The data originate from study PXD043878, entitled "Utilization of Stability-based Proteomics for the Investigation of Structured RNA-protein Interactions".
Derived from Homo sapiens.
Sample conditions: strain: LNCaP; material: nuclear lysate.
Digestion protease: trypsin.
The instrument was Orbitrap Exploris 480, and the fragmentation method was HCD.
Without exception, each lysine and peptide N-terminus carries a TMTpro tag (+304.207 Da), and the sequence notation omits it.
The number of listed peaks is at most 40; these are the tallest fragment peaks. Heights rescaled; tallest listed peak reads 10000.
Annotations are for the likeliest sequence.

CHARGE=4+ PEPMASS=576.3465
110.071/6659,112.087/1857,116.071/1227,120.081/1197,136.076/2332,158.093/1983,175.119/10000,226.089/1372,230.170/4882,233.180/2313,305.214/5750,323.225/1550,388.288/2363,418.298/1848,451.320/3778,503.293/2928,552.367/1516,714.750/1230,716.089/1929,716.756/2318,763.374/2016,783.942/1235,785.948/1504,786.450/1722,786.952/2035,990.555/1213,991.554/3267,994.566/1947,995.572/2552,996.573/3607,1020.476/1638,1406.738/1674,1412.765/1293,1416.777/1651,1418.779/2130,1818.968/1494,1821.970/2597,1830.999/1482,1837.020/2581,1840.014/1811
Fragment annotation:
112.087	imm R-NH3
158.093	y1-NH3
175.119	y1
305.214	tag ion
418.298	b1
503.293	y4
763.374	y6
1020.476	y8
Proposed sequence: LKKQEMETQVR
Reliability: confident
Modifications: only the fixed ones
Molecular formula: C82[13C]21H179N21[15N]6O28S
Precursor error: -4.0 ppm
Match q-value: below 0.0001
Organism: Homo sapiens